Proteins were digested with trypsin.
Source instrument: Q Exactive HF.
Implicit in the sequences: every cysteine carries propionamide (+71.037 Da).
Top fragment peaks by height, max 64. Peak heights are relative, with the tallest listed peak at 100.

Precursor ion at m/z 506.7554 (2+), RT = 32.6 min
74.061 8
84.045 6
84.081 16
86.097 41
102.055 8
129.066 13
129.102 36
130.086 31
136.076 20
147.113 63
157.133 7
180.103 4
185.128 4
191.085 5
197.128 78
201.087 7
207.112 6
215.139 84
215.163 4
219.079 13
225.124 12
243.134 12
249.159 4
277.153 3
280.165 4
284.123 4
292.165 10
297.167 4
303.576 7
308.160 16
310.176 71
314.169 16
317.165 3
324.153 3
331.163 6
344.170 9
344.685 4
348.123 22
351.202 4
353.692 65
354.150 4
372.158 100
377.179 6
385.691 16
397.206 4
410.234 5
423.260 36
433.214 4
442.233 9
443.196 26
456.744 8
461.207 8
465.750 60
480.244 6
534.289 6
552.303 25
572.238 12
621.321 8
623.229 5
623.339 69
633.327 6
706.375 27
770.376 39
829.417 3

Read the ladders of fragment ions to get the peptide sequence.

The neutral mass calculated from the precursor m/z 506.7554 and charge 2+ is 1011.496 Da.

y series, read from the C-terminus, beginning at water plus a proton (19.018):
y1 147.113: +128.095 = K
y2 310.176: +163.063 = Y
y3 423.260: +113.084 = L/I
y4 552.303: +129.043 = E
y5 623.339: +71.036 = A
y6 770.376: +147.037 = M(+15.99)
Whole peptide (MH+) minus the last y ion: 242.13 = possibly E + L/I, or K + N (order not shown)

The b series goes from the N-terminus, and its starting value is a proton (1.007):
b2 243.134: +242.127 = possibly E + L/I, or K + N (order not shown)
b4 461.207: +218.073 = possibly A + M(+15.99), or M + S (order not shown)

Putting the steps together: [242.127]M[+15.9949]AELYK. This is not a full sequence. I and L are not distinguished.

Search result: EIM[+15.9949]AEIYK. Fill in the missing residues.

- EI: calculated 242.127, observed 242.127
The whole peptide comes to 1011.495 Da, against 1011.496 measured.

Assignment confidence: high
Ion assignments:
372.158	b3-H2O+
215.139	a2+
310.176	y2+
623.339	y5+
353.692	y6-CH4SO++
147.113	y1+
86.097	immonium L/I
770.376	y6+
423.260	y3+
129.102	y1-H2O+
130.086	y1-NH3+
706.375	y6-CH4SO+
443.196	b4-H2O+
552.303	y4+
348.123	M[+15.9949]AE internal
136.076	immonium Y
84.081	immonium K-NH3
385.691	y6++
314.169	AEI internal
219.079	M[+15.9949]A internal
225.124	b2-H2O+
572.238	b5-H2O+
243.134	b2+
292.165	y2-H2O+
442.233	y7++
461.207	b4+
102.055	a1+
201.087	AE internal
377.179	y6-NH3++
84.045	immonium E-H2O
534.289	y4-H2O+
191.085	M[+15.9949]A-CO internal
410.234	y7-CH4SO++
249.159	IY-CO internal
397.206	b4-CH4SO+
433.214	a4+
277.153	IY internal